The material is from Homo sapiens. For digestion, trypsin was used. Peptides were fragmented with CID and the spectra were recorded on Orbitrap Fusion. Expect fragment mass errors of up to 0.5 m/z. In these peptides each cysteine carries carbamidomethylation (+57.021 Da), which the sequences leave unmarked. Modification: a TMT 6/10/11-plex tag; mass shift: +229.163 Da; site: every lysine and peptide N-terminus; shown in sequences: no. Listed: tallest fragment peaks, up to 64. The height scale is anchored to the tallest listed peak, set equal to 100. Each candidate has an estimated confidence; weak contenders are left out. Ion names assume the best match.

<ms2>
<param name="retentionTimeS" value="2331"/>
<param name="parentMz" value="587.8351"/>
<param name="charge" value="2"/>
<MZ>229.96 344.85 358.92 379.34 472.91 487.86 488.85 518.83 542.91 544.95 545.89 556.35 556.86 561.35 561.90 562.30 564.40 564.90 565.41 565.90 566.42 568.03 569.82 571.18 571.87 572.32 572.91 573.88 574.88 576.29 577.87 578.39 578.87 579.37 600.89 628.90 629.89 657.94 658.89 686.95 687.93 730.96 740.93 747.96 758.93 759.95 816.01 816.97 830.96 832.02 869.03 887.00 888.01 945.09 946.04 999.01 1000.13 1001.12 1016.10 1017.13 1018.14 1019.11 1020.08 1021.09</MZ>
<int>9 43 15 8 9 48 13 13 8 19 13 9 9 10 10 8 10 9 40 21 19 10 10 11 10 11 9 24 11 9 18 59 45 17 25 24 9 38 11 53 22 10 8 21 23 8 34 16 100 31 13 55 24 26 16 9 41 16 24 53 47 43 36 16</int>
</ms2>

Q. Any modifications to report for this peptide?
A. Modifications to report: none.

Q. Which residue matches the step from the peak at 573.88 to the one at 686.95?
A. The spacing comes out at 113.07. That corresponds to leucine or isoleucine (L/I), residue mass 113.08.

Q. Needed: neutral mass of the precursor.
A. It is 1173.656 Da, since (m/z − 1.00728) × 2 gives that value.

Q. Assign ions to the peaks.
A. 573.88 = y(5), 686.95 = y(6), 816.01 = y(7), 358.92 = b(1), 487.86 = b(2), 600.89 = b(3), 657.94 = b(4), 758.93 = b(5), 887.00 = b(6), 1000.13 = b(7), 556.86 = y(5)-NH3, 740.93 = b(5)-H2O, 869.03 = b(6)-H2O, 578.39 = prec-H2O^2+, 488.85 = b(2) isotope, 574.88 = y(5) isotope, 658.89 = b(4) isotope, 687.93 = y(6) isotope, 759.95 = b(5) isotope, 816.97 = y(7) isotope, 888.01 = b(6) isotope, 1001.12 = b(7) isotope

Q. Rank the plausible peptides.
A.
#1 EELGTQLR | firm

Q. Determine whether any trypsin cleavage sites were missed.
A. The peptide contains none.

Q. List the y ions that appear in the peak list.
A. y5, y6 and y7.